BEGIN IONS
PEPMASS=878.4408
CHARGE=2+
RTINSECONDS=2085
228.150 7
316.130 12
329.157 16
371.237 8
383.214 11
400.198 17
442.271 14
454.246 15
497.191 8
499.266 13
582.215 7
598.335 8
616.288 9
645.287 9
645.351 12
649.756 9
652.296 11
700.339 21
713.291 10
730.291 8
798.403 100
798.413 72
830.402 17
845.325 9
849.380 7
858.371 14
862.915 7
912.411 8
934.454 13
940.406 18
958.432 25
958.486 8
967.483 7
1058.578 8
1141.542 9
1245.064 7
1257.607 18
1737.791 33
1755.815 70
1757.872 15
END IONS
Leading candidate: AWAVAAEVQSGEDAPVR (85%)
Calculated monoisotopic mass: 1754.8588 Da
Backbone bonds with an ion: 6 of 16
Taxon: Caulobacter vibrioides
Precursor neutral mass: 1754.867 Da
Explained peaks:
mz,ion
329.157,b3
371.237,y3
442.271,y4
499.266,b5
798.413,b8
830.402,y8
1257.607,y12

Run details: The sample originates from Caulobacter vibrioides NA1000. Sample details: strain: NA1000; material: whole cells. Digestion of the proteins employed trypsin. Which instrument? timsTOF Pro.